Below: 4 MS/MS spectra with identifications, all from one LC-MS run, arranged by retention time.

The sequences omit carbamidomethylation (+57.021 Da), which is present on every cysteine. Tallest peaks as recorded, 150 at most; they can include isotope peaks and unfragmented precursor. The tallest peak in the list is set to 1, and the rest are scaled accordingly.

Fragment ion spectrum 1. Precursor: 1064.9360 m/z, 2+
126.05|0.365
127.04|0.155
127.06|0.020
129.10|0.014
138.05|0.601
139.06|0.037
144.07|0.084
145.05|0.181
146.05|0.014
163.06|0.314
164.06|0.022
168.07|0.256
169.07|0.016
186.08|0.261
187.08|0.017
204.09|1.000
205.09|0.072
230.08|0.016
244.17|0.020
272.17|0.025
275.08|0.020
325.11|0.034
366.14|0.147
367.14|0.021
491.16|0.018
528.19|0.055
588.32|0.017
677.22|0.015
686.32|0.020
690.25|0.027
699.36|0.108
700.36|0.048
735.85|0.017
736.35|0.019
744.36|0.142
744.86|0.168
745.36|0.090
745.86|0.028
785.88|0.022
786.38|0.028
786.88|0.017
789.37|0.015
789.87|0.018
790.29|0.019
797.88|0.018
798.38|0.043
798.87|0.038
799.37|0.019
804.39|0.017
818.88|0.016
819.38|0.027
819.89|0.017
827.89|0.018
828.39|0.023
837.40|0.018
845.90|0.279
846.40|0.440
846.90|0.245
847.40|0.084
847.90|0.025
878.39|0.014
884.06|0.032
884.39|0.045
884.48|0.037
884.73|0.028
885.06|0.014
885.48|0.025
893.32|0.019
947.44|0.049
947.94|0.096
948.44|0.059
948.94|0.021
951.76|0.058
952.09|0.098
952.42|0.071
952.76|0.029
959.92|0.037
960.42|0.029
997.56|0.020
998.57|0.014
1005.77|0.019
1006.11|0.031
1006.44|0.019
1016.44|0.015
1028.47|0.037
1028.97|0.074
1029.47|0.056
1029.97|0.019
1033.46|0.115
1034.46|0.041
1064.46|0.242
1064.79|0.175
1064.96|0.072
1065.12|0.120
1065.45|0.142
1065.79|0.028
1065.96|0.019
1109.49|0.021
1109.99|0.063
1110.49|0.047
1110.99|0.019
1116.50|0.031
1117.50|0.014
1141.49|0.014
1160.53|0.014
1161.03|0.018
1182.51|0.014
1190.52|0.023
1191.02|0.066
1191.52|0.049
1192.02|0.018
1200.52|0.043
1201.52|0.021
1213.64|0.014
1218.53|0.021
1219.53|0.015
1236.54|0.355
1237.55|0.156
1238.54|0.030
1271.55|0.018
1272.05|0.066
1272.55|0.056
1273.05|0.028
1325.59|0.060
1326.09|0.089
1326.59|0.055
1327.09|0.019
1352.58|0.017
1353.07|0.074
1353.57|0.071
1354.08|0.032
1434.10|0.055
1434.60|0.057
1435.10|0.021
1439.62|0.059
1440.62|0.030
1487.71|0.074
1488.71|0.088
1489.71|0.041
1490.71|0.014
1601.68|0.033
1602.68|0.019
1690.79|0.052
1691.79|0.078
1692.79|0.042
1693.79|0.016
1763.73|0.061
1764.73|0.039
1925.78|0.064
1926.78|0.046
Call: N(+1095.40)DTDACIPK - fairly confident, 90%
Mods: an N-glycan of composition HexNAc3Hex3 on N1
Theoretical neutral mass: 2127.8512 Da
Share of listed intensity explained: 36%
Bond coverage: 4 of 8
Measured neutral mass: 2127.857 Da
Explained peaks:
ion	m/z
y1-H2O	129.10
oxonium HexNAc fragment	138.05
oxonium HexNAc fragment 13C	139.06
oxonium HexNAc fragment	144.07
oxonium HexNAc-2H2O	168.07
oxonium HexNAc-2H2O 13C	169.07
oxonium HexNAc-H2O	186.08
oxonium HexNAc-H2O 13C	187.08
oxonium HexNAc	204.09
oxonium HexNAc 13C	205.09
b2	230.08
y2	244.17
oxonium HexHexNAc	366.14
oxonium HexHexNAc 13C	367.14
oxonium Hex2HexNAc	528.19
y5	588.32
b6	677.22
y6-NH3	686.32
y7-H2O	786.38
y7	804.39
Y0	1033.46
Y0 13C	1034.46
Y1	1236.54
Y1 13C	1237.55
Y1 13C2	1238.54
Y2	1439.62
Y2 13C	1440.62
Y3	1601.68
Y3 13C	1602.68
Y4	1763.73
Y4 13C	1764.73
Y5	1925.78
Y5 13C	1926.78

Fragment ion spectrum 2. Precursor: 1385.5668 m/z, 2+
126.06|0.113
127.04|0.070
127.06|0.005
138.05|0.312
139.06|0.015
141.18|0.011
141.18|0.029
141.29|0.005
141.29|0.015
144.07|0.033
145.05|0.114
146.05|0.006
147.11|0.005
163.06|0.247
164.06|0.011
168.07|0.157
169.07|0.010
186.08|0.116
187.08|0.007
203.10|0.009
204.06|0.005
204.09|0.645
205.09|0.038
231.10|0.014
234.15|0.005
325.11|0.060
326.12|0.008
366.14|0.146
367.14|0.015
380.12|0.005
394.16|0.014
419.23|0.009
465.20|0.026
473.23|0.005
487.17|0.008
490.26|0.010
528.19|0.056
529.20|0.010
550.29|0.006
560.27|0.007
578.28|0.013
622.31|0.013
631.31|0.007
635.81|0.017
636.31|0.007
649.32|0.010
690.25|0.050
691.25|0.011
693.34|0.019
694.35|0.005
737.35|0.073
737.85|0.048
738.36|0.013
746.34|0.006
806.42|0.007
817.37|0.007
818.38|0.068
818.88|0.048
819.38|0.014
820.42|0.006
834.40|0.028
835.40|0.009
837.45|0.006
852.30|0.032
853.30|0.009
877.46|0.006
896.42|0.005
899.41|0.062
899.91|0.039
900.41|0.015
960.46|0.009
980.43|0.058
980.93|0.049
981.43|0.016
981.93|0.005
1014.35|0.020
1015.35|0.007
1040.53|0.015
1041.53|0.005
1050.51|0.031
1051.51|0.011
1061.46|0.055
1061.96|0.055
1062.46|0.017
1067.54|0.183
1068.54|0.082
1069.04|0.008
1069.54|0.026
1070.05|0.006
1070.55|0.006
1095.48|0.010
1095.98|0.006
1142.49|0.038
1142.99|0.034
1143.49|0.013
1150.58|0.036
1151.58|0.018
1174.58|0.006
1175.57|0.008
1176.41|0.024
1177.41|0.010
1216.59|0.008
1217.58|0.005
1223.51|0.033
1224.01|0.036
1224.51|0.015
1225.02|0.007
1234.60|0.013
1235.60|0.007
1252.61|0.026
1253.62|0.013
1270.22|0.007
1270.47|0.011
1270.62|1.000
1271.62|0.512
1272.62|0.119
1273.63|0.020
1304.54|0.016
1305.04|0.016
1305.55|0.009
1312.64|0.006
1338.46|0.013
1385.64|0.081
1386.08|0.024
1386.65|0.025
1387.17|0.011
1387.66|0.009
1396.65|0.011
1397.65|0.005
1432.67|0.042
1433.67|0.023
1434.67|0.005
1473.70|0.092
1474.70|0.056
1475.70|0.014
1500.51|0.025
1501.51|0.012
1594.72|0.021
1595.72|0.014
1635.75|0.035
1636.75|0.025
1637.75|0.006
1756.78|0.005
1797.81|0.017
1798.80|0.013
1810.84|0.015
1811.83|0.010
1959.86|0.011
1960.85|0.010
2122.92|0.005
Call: TEYAIAN(+1702.58)ASK - fairly confident, 90%
Mods: an N-glycan of composition HexNAc2Hex8 on N7
Theoretical neutral mass: 2769.1108 Da
Share of listed intensity explained: 69%
Bond coverage: 6 of 9
Measured neutral mass: 2769.119 Da
Explained peaks:
ion	m/z
oxonium HexNAc fragment	138.05
oxonium HexNAc fragment 13C	139.06
oxonium HexNAc fragment	144.07
oxonium HexNAc-2H2O	168.07
oxonium HexNAc-2H2O 13C	169.07
oxonium HexNAc-H2O	186.08
oxonium HexNAc-H2O 13C	187.08
oxonium HexNAc	204.09
oxonium HexNAc 13C	205.09
b2	231.10
oxonium HexHexNAc	366.14
oxonium HexHexNAc 13C	367.14
b3	394.16
b4	465.20
oxonium Hex2HexNAc	528.19
oxonium Hex2HexNAc 13C	529.20
a5	550.29
b5	578.28
Y1 2+	635.81
Y1 2+ 13C	636.31
b6	649.32
Y2 2+	737.35
Y2 2+ 13C	737.85
Y2 2+ 13C2	738.36
Y3 2+	818.38
Y3 2+ 13C	818.88
Y3 2+ 13C2	819.38
b8	834.40
b8 13C	835.40
Y4 2+	899.41
Y4 2+ 13C	899.91
Y4 2+ 13C2	900.41
Y5 2+	980.43
Y5 2+ 13C	980.93
Y5 2+ 13C2	981.43
Y5 2+ 13C3	981.93
Y0	1067.54
Y0 13C	1068.54
Y0 13C2	1069.54
Y0 13C3	1070.55
Y1	1270.62
Y1 13C	1271.62
Y1 13C2	1272.62
Y1 13C3	1273.63
Y2	1473.70
Y2 13C	1474.70
Y2 13C2	1475.70
Y3	1635.75
Y3 13C	1636.75
Y3 13C2	1637.75
Y4	1797.81
Y4 13C	1798.80
Y5	1959.86
Y5 13C	1960.85

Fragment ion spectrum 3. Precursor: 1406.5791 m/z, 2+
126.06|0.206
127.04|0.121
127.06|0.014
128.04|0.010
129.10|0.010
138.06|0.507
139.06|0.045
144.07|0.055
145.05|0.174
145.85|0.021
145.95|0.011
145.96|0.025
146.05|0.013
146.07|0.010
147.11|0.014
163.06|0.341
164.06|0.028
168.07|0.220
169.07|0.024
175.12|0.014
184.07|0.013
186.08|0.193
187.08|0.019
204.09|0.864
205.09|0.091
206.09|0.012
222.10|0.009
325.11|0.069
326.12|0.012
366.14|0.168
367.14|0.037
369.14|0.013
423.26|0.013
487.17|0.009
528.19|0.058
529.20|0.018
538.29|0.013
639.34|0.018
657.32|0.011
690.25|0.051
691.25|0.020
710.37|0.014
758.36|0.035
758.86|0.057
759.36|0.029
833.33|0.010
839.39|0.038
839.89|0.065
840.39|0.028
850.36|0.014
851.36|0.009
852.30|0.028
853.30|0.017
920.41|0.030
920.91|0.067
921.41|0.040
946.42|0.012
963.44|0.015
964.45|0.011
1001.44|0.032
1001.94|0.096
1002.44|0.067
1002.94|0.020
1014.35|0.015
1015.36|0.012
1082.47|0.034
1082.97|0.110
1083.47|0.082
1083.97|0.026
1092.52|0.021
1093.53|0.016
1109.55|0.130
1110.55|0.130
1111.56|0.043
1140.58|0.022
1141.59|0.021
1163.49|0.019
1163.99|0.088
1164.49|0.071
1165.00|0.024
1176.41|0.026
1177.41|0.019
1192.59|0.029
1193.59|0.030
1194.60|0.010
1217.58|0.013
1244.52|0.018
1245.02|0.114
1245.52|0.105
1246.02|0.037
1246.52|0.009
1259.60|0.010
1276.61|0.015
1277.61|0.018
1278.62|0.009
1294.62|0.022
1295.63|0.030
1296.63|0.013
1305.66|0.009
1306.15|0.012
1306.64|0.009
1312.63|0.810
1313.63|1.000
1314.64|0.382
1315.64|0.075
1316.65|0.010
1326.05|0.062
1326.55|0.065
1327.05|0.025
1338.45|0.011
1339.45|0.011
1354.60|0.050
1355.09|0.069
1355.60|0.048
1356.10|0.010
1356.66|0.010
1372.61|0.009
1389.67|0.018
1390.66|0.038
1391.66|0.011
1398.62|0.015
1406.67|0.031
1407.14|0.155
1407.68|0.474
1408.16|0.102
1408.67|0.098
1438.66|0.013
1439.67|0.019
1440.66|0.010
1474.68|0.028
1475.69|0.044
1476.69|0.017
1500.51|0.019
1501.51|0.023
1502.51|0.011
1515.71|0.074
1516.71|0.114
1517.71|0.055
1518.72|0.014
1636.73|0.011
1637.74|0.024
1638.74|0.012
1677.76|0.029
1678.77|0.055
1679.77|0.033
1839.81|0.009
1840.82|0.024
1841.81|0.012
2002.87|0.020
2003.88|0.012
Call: GDINATDYLK plus an N-glycan near 1703 Da; its composition is open - fairly confident, 90%
Measured neutral mass: 2811.144 Da
Explained peaks:
ion	m/z
y1-H2O	129.10
oxonium HexNAc fragment	138.06
oxonium HexNAc fragment 13C	139.06
oxonium HexNAc fragment	144.07
y1	147.11
oxonium HexNAc-2H2O	168.07
oxonium HexNAc-2H2O 13C	169.07
oxonium HexNAc-H2O	186.08
oxonium HexNAc-H2O 13C	187.08
oxonium HexNAc	204.09
oxonium HexNAc 13C	205.09
oxonium HexNAc 13C2	206.09
oxonium HexHexNAc	366.14
oxonium HexHexNAc 13C	367.14
y3	423.26
oxonium Hex2HexNAc	528.19
oxonium Hex2HexNAc 13C	529.20
y4	538.29
y5	639.34
y6	710.37
Y2 2+	758.36
Y2 2+ 13C	758.86
Y2 2+ 13C2	759.36
Y3 2+	839.39
Y3 2+ 13C	839.89
Y3 2+ 13C2	840.39
b8	850.36
b8 13C	851.36
Y4 2+	920.41
b9-NH3	946.42
b9	963.44
b9 13C	964.45
Y5 2+	1001.44
Y0	1109.55
Y0 13C	1110.55
Y0 13C2	1111.56
Y1	1312.63
Y1 13C	1313.63
Y1 13C2	1314.64
Y1 13C3	1315.64
Y2	1515.71
Y2 13C	1516.71
Y2 13C2	1517.71
Y2 13C3	1518.72
Y3	1677.76
Y3 13C	1678.77
Y3 13C2	1679.77

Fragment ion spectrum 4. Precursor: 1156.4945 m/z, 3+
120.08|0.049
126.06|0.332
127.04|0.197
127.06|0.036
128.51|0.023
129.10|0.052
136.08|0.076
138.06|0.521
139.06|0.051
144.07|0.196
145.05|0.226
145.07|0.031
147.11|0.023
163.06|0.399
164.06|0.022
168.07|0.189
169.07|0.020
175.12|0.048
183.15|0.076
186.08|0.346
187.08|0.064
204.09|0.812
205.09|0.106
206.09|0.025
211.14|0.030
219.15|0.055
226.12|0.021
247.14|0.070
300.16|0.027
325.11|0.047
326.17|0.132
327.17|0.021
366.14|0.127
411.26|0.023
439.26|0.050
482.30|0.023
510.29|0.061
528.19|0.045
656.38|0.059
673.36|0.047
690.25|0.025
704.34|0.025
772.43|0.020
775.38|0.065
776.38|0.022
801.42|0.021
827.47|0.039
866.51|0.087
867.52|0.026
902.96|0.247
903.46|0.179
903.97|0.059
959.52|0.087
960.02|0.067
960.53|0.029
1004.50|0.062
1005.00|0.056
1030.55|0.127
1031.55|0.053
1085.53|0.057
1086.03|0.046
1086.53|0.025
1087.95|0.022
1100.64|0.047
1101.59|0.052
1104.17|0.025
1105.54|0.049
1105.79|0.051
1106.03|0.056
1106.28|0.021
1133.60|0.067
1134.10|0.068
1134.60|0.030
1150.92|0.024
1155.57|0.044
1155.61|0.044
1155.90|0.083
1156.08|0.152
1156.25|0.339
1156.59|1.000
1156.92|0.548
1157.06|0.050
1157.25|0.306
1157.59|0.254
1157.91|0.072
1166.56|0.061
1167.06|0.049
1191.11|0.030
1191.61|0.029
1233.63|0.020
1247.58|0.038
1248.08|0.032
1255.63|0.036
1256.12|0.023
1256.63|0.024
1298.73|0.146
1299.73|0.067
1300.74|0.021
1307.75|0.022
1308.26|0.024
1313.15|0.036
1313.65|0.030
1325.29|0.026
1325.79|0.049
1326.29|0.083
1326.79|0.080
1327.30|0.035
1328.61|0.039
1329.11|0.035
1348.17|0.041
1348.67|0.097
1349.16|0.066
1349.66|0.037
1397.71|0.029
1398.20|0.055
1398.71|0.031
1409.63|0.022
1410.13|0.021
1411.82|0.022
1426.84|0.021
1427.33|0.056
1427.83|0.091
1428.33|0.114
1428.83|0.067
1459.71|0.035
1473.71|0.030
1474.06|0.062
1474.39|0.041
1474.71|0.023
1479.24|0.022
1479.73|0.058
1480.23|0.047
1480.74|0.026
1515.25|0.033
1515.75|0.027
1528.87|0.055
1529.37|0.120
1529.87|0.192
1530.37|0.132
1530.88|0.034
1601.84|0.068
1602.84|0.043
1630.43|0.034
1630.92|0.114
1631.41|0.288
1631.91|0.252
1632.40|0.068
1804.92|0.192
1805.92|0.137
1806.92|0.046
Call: VFVGDWAPEVLQN(+1864.63)K with an M+1 precursor - fairly confident, 90%
Mods: an N-glycan of composition HexNAc2Hex9 on N13
Theoretical neutral mass: 3465.4591 Da
Share of listed intensity explained: 34%
Bond coverage: 4 of 13
Measured neutral mass: 3466.462 Da (M+1 peak)
Explained peaks:
ion	m/z
immonium F	120.08
y1-H2O	129.10
oxonium HexNAc fragment	138.06
oxonium HexNAc fragment 13C	139.06
oxonium HexNAc fragment	144.07
oxonium HexNAc fragment 13C	145.07
y1	147.11
oxonium HexNAc-2H2O	168.07
oxonium HexNAc-2H2O 13C	169.07
oxonium HexNAc-H2O	186.08
oxonium HexNAc-H2O 13C	187.08
oxonium HexNAc	204.09
oxonium HexNAc 13C	205.09
oxonium HexNAc 13C2	206.09
a2	219.15
b2	247.14
PEV internal	326.17
PEV internal 13C	327.17
oxonium HexHexNAc	366.14
PEVL internal	439.26
oxonium Hex2HexNAc	528.19
b6	704.34
b7	775.38
b7 13C	776.38
Y0 2+	801.42
y7	827.47
Y1 2+	902.96
Y1 2+ 13C	903.46
Y1 2+ 13C2	903.97
Y2 2+	1004.50
Y2 2+ 13C	1005.00
Y3 2+	1085.53
Y3 2+ 13C	1086.03
Y3 2+ 13C2	1086.53
Y4 2+	1166.56
Y4 2+ 13C	1167.06
Y5 2+	1247.58
Y5 2+ 13C	1248.08
Y0	1601.84
Y0 13C	1602.84
Y1	1804.92
Y1 13C	1805.92
Y1 13C2	1806.92

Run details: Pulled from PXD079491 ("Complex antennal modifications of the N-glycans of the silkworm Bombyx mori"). The specimen is from Bombyx mori. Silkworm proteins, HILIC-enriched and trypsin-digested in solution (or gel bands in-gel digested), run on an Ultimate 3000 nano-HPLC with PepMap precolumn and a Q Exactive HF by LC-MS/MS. Sample conditions: extract: HILIC glycopeptide enrichment, trypsin in-solution digest. The proteins underwent trypsin digestion. Note that the data were acquired on Q Exactive HF with HCD fragmentation.